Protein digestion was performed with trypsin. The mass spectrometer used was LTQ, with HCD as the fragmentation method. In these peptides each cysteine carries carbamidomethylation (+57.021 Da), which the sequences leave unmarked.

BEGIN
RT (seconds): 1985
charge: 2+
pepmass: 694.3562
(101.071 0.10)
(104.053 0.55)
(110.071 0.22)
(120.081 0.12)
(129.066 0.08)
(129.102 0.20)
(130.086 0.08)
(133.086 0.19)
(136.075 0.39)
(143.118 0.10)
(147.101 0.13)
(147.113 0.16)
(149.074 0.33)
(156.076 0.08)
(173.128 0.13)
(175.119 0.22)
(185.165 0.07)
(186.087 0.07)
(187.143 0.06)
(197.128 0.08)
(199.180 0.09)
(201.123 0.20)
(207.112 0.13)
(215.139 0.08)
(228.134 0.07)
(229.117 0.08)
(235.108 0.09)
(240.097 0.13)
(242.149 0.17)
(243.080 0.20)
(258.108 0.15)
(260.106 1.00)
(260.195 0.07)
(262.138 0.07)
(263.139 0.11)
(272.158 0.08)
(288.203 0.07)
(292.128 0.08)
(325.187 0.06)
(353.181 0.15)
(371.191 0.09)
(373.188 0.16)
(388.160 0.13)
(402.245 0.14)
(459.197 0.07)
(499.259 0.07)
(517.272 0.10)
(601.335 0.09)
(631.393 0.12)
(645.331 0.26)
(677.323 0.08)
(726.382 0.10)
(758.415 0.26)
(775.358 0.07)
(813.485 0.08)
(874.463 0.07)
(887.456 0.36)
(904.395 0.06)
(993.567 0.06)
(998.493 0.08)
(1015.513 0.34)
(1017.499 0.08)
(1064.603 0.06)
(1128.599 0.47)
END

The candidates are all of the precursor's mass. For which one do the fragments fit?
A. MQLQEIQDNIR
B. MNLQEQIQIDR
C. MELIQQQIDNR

A, MQLQEIQDNIR. Count of matched b and y ions: 11 for A, 1 for B and 3 for C.

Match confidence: 99%
Fragment matches: Q immonium at 101.071, M immonium at 104.053, y1 at 175.119, int. NI at 228.134, int. QE-H2O at 240.097, int. QL at 242.149, b2-NH3 at 243.080, int. QE at 258.108, b2 at 260.106, y2 at 288.203, int. LQE-H2O at 353.181, int. LQE at 371.191, b3 at 373.188, y3 at 402.245, y4-H2O at 499.259, y4 at 517.272, y5 at 645.331, y6 at 758.415, y7 at 887.456, y8-NH3 at 998.493, y8 at 1015.513, y9 at 1128.599